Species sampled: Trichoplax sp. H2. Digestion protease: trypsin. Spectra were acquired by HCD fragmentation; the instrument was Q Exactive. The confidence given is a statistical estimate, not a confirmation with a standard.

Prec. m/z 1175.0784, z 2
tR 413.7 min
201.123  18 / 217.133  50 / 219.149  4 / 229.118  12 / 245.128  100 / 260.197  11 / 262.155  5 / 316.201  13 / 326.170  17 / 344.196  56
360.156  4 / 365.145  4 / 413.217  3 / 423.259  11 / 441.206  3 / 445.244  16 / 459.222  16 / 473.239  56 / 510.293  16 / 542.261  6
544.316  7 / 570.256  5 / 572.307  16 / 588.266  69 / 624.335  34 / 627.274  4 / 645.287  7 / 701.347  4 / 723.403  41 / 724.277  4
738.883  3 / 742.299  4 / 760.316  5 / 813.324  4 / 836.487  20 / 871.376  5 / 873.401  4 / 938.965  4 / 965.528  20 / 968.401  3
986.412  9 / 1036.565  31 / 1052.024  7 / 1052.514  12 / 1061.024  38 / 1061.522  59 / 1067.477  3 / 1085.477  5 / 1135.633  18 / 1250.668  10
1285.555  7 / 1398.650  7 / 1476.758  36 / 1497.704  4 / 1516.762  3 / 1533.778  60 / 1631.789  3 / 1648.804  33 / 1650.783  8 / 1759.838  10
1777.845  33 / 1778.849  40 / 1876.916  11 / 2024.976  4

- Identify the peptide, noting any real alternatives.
    DIPFVEDGPEDVAEIVNSYIK - high

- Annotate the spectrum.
  201.123 [a2], 217.133 [internal PF-CO], 229.118 [b2], 245.128 [internal PF], 260.197 [y2], 326.170 [b3], 344.196 [internal PFV], 365.145 [internal NSY], 423.259 [y3], 445.244 [a4], 473.239 [b4], 510.293 [y4], 544.316 [a5], 572.307 [b5], 588.266 [internal PFVED], 624.335 [y5], 645.287 [internal PFVEDG], 701.347 [b6], 723.403 [y6], 738.883 [y13²⁺], 836.487 [y7], 873.401 [b8], 938.965 [y17²⁺], 965.528 [y8], 1036.565 [y9], 1052.024 [y19-H2O²⁺], 1052.514 [y19-NH3²⁺], 1061.024 [y19²⁺], 1061.522 [y19²⁺ M+1], 1135.633 [y10], 1250.668 [y11], 1476.758 [y13], 1516.762 [y14-NH3], 1533.778 [y14], 1631.789 [y15-NH3], 1648.804 [y15], 1759.838 [y16-H2O], 1777.845 [y16], 1778.849 [y16 M+1], 1876.916 [y17]

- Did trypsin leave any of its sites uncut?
  No.